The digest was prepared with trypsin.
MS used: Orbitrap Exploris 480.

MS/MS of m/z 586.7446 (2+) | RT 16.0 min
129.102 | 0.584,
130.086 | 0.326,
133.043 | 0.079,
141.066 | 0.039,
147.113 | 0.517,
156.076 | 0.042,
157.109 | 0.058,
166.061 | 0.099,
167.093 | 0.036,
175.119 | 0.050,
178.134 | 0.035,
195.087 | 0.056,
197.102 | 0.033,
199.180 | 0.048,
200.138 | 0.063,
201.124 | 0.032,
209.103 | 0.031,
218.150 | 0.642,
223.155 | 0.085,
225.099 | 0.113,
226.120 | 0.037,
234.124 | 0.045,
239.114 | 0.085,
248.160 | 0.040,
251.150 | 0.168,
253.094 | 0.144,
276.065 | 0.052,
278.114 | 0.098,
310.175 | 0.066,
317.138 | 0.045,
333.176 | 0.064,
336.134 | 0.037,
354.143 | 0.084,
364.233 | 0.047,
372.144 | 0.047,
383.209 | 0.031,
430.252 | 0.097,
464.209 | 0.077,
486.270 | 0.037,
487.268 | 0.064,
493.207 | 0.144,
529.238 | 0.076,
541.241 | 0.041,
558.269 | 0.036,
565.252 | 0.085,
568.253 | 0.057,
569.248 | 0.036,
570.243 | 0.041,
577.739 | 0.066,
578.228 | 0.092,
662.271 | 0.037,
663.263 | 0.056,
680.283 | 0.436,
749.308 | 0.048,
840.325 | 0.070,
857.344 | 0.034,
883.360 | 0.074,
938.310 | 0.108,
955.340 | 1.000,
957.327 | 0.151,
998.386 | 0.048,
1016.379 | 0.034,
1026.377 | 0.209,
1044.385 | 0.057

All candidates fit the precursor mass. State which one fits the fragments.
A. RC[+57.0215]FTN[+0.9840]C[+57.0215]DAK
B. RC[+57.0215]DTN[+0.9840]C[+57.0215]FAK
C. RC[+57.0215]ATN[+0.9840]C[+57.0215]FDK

Select A (RC[+57.0215]FTN[+0.9840]C[+57.0215]DAK).

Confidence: 99%
Labelled peaks: {"129.10": "y_1-H2O+", "130.09": "y_1-NH3+", "133.04": "C(cam) immonium", "147.11": "y_1+", "200.14": "y_2-H2O+", "201.12": "y_2-NH3+", "218.15": "y_2+", "276.07": "internal-N[+0.9840]C[+57.0215]", "317.14": "b_2+", "333.18": "y_3+", "464.21": "b_3+", "493.21": "y_4+", "565.25": "b_4+", "577.74": "parent-H2O++", "578.23": "parent-NH3++", "662.27": "b_5-H2O+", "680.28": "b_5+", "938.31": "b_7-NH3+", "955.34": "b_7+", "998.39": "a_8+", "1016.38": "y_8+", "1026.38": "b_8+"}